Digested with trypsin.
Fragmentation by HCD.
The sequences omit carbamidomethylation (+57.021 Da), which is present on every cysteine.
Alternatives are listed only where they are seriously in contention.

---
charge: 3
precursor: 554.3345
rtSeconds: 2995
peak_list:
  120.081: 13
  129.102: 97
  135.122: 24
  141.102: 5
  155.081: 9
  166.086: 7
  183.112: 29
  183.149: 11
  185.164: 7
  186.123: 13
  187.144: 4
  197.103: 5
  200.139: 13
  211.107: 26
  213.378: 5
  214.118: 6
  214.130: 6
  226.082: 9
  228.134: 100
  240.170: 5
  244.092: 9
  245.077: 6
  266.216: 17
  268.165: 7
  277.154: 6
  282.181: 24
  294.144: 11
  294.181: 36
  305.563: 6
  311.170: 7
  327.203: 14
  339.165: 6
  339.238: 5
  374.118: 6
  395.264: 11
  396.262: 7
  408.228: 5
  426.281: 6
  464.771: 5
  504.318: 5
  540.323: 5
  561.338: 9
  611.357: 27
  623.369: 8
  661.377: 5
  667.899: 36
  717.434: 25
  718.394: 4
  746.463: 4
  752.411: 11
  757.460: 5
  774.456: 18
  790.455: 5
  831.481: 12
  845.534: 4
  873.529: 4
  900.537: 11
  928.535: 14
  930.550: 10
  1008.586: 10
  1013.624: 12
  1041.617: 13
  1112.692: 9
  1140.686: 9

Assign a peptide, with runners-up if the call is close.
LNVLGRPGPPVGPIKF (confidence 99%)

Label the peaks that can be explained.
166.086 is y1, 294.181 is y2, 504.318 is y4, 561.338 is y5, 757.460 is y7, 1008.586 is y10, 611.357 is y12++, 667.899 is y13++, 717.434 is y14++, 774.456 is y15++, 228.134 is b2, 327.203 is b3, 277.154 is y2-NH3, 211.107 is b2-NH3, 790.455 is b8-NH3, 200.139 is a2, 155.081 is int PG, 186.123 is int NV-CO, 214.118 is int NV, 214.130 is int GR, 268.165 is int GPI, 339.238 is int PIK, 396.262 is int GPIK, 426.281 is int VLGR, 120.081 is Imm-F

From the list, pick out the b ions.
b2 and b3.

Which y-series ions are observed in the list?
y1, y2, y4, y5, y7, y10, y12, y13, y14 and y15.

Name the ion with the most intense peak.
That peak, m/z 228.134, is b2: the first 2 residues (LN), charge 1+.

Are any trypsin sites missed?
1 altogether: after K15.